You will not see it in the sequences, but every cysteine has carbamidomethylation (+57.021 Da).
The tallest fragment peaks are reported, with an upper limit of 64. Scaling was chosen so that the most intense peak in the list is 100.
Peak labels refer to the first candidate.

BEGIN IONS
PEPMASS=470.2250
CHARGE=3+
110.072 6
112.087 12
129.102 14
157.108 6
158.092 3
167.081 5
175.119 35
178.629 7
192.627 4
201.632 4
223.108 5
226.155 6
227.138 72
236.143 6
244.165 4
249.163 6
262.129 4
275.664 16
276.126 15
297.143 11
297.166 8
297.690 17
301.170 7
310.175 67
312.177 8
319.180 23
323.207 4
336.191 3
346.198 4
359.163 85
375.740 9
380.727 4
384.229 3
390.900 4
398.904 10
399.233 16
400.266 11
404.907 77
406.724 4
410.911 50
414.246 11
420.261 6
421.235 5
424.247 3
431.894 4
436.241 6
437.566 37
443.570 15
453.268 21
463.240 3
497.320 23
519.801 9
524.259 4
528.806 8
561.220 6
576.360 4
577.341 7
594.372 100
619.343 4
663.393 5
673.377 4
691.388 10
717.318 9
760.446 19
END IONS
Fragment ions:
594.37	y5
359.16	b6-H3PO4(2+)
227.14	b4-H3PO4(2+)
437.57	precursor-H3PO4(3+)
175.12	y1
497.32	y4
453.27	b4-H3PO4
760.45	y7-H3PO4
297.69	y5(2+)
275.66	b5-H3PO4(2+)
276.13	b4(2+)
112.09	R-NH3 immonium
400.27	y3
717.32	b6-H3PO4
577.34	y5-NH3
420.26	int PPPK
249.16	y4(2+)
226.16	int PK
157.11	b2(2+)
663.39	y6-H3PO4
192.63	b3(2+)
323.21	int PPK
380.73	y7-H3PO4(2+)
158.09	y1-NH3
Ranking:
* RRAS(+79.97)PS(+79.97)PPPKR: high
Theoretical neutral mass: 1407.6537 Da
Measured neutral mass: 1407.653 Da
Stretches of unproven order: P5-S6, P9-K10

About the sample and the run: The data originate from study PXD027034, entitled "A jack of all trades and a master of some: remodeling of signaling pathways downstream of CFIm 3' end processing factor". Sample: Homo sapiens. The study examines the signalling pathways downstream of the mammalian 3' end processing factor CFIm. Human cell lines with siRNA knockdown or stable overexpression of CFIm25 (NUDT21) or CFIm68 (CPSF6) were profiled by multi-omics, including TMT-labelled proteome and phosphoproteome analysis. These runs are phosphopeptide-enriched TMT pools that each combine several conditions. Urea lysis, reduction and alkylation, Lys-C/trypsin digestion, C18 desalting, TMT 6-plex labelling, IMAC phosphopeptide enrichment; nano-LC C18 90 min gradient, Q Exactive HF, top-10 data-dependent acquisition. Sample details: material: cultured cells (cell line). MS used: Q Exactive HF.